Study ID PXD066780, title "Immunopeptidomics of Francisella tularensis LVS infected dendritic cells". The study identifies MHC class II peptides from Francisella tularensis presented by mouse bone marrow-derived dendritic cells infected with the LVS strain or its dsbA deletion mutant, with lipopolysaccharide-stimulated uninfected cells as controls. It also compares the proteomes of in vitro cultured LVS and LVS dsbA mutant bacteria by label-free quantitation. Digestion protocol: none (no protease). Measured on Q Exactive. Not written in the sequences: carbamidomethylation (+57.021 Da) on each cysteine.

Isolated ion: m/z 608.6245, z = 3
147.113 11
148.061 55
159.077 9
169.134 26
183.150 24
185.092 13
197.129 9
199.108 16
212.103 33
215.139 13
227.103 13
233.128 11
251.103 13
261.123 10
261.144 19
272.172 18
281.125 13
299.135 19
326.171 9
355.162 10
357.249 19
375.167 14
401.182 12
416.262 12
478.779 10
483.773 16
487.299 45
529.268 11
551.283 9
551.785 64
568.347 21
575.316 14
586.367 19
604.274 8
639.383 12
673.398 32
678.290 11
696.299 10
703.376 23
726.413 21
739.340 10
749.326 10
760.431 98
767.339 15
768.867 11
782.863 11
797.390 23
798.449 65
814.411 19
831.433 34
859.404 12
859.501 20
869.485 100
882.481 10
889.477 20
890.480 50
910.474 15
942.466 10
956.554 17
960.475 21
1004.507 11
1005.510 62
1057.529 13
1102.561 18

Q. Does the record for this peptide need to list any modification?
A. No, none to report.

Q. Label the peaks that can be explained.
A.
mz,ion
148.061,y1
261.144,y2
575.316,y5
703.376,y6
831.433,y7
960.475,y8
1057.529,y9
529.268,y9++
261.123,b2
375.167,b3
696.299,b6
767.339,b7
814.411,y7-NH3
942.466,y8-H2O
678.290,b6-H2O
749.326,b7-H2O
233.128,a2
739.340,a7
281.125,internal PNS-H2O
299.135,internal PNS
355.162,internal PEQ
604.274,internal PNSFSA

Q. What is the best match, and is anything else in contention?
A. YPNSFSAPEQQRSALE - 99%

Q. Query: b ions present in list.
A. b2, b3, b6 and b7.